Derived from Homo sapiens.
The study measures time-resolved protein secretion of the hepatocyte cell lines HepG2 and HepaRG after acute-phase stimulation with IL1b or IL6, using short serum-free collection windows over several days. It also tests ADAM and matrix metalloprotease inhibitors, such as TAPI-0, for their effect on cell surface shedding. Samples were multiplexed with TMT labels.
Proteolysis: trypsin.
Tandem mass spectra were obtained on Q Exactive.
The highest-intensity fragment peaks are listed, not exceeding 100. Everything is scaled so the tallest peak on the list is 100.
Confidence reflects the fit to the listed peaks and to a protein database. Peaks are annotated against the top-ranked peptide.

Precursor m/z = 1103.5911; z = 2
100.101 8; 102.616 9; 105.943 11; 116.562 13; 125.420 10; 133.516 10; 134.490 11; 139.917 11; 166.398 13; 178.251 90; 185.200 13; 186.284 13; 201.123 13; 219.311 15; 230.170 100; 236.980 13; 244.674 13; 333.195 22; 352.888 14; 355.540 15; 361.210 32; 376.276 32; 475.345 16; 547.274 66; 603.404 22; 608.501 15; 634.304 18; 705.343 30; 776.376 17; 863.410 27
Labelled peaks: 376.28 y1; 475.35 y2; 603.40 y3; 361.21 b1; 547.27 b3; 634.30 b4; 705.34 b5; 776.38 b6; 863.41 b7; 230.17 whole tag
Suggested sequence: [TMT6plex]-MADSAASLEQQLEQVK[TMT6plex]
Confidence in the match: almost certain, 99%
Modifications: a TMT 6/10/11-plex tag on the N-terminus and a TMT 6/10/11-plex tag on K16
Formula: C88[13C]8H162N22[15N]2O32S
Calculated monoisotopic mass: 2205.1717 Da
Mass error: -1.8 ppm
Share of listed intensity explained: 52%
Backbone bonds with an ion: 9 of 15
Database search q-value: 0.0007
From protein: Golgin subfamily A member 3 (GOLGA3, Q08378)